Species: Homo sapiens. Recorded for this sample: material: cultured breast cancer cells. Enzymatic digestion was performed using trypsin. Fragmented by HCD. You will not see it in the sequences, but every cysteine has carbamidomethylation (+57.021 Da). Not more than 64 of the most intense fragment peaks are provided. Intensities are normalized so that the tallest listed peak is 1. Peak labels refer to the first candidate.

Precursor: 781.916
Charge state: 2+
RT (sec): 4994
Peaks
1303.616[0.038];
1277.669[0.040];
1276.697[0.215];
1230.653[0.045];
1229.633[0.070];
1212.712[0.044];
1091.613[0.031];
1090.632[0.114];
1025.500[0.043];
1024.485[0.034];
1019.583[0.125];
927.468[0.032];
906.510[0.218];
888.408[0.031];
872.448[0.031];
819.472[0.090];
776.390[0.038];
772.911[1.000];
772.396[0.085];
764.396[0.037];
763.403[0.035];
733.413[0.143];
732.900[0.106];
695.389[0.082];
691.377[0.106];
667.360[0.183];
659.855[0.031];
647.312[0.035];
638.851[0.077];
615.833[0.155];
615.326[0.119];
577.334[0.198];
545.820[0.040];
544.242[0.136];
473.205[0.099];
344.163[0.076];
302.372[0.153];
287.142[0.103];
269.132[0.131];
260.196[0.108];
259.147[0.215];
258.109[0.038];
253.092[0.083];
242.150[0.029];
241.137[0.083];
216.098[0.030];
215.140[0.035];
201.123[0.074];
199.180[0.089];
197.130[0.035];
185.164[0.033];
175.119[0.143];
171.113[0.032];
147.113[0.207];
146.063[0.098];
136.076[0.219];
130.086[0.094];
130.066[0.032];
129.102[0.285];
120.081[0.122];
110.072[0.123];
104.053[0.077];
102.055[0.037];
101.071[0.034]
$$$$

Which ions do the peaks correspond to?
ion	m/z
p-18(2+)	772.91
y(1)-18	129.10
Imm-Y	136.08
y(8)	906.51
a(2)	259.15
y(12)	1276.70
y(1)	147.11
y(5)	577.33
b(5)	544.24
b(2)-18	269.13
y(9)	1019.58
y(10)	1090.63
y(2)	260.20
y(6)	691.38
b(2)	287.14
b(4)	473.21
a(1)	146.06
y(1)-17	130.09
y(7)	819.47
y(13)(2+)	695.39
Imm-M	104.05
y(12)(2+)	638.85
b(3)	344.16
internal LS	201.12
y(10)(2+)	545.82
b(12)	1303.62
internal GEA	258.11
Imm-E	102.06
internal LG	171.11
b(8)	872.45

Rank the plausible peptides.
#1 [+42.0106]-MLGEALSKNPGYIK - 0.99

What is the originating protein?
Prohibitin-2 (PHB2, Q99623), residues 237 to 250.

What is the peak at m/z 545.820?
m/z 545.820: y(10)(2+), the last 10 residues (ALSKNPGYIK), charge 2+.